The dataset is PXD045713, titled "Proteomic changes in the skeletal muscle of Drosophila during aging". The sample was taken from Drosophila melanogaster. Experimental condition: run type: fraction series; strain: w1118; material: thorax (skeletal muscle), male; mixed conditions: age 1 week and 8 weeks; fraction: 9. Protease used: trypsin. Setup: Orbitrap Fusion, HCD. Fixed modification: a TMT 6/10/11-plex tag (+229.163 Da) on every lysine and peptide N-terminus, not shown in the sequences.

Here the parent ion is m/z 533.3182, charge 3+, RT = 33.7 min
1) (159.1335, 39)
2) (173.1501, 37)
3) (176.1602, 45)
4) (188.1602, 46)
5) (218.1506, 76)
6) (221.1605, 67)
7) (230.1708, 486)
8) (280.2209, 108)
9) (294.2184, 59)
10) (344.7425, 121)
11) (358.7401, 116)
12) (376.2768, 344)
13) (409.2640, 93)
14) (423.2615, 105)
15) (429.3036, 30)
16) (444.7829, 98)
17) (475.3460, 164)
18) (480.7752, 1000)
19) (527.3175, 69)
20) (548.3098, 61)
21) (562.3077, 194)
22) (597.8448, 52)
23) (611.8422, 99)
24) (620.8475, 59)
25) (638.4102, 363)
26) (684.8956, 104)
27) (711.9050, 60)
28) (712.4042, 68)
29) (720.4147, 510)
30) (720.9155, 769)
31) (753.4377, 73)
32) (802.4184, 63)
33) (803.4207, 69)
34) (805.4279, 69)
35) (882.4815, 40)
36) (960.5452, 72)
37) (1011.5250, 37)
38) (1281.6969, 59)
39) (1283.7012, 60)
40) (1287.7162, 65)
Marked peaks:
m/z 376.2768: y(1)
m/z 475.3460: y(2)
m/z 638.4102: y(3)
m/z 753.4377: y(4)
m/z 882.4815: y(5)
m/z 1011.5250: y(6)
m/z 294.2184: b(1)++
m/z 358.7401: b(2)++
m/z 423.2615: b(3)++
m/z 960.5452: b(4)
m/z 480.7752: b(4)++
m/z 562.3077: b(5)++
m/z 611.8422: b(6)++
m/z 527.3175: prec-H2O+++
m/z 230.1708: whole tag
Potential peptides:
* KEEDYVK (99%)
Calculated mass: 1596.9332 Da; Matched intensity: 53%; Cleavages seen: 6 of 6; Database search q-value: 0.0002; From protein: Trehalose 6-phosphate phosphatase (Tppl, Q9VM18); Position in protein: 12-18; Taxon: Drosophila melanogaster; Observed mass: 1596.933 Da; Order not shown by the fragments: none